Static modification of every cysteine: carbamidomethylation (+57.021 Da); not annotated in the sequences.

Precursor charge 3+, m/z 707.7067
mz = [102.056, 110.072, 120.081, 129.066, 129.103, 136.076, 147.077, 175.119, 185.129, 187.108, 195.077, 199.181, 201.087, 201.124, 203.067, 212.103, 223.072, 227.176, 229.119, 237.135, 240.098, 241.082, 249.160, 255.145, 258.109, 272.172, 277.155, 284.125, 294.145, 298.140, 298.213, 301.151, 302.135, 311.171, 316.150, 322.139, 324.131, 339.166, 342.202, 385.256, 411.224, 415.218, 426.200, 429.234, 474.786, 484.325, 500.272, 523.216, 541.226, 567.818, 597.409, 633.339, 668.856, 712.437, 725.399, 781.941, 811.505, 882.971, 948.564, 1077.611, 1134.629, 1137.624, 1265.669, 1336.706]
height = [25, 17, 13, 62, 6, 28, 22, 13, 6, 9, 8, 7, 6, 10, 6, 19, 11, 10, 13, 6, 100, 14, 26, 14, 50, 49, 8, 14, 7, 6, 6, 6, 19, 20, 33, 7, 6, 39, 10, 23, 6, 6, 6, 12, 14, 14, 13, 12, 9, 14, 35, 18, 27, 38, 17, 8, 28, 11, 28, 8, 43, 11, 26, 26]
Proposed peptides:
* EQVSDLLAMGEHVDLVIPR [near certain, 99%]
Mods: none
Formula: C92H153N25O30S
Calculated monoisotopic mass: 2120.0936 Da
Mass error: +2.2 ppm
Backbone bonds with an ion: 16 of 18
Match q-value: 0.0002
Measured neutral mass: 2120.098 Da
Residues whose order the peaks leave open: E1-Q2, S4-D5
Assigned peaks: [(102.056, "a(1)"), (110.072, "immonium H"), (175.119, "y(1)"), (185.129, "internal LA"), (187.108, "internal VS"), (199.181, "internal LL-CO"), (201.124, "internal DL-CO"), (203.067, "internal SD"), (227.176, "internal LL"), (229.119, "internal DL"), (237.135, "internal HV"), (240.098, "b(2)-H2O"), (241.082, "b(2)-NH3"), (255.145, "y(2)-NH3"), (258.109, "b(2)"), (272.172, "y(2)"), (284.125, "internal VSD-H2O"), (298.140, "internal SDL-H2O"), (298.213, "internal LLA"), (302.135, "internal VSD"), (316.150, "internal SDL"), (324.131, "internal GEH"), (339.166, "b(3)-H2O"), (342.202, "internal DLL"), (385.256, "y(3)"), (415.218, "internal VSDL"), (426.200, "b(4)-H2O"), (429.234, "internal SDLL"), (474.786, "y(8)(2+)"), (484.325, "y(4)"), (541.226, "b(5)-H2O"), (567.818, "y(10)(2+)"), (597.409, "y(5)"), (633.339, "y(11)(2+)"), (668.856, "y(12)(2+)"), (712.437, "y(6)"), (725.399, "y(13)(2+)"), (781.941, "y(14)(2+)"), (811.505, "y(7)"), (882.971, "y(16)(2+)"), (948.564, "y(8)"), (1077.611, "y(9)"), (1134.629, "y(10)"), (1265.669, "y(11)"), (1336.706, "y(12)")]

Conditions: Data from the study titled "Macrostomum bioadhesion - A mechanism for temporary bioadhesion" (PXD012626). Sample origin: Macrostomum lignano. Sample conditions: strain: DV1; material: tail tissue; extract: deglycosylated. The proteins were cleaved with trypsin. Fragmentation by HCD; spectra measured on Q Exactive.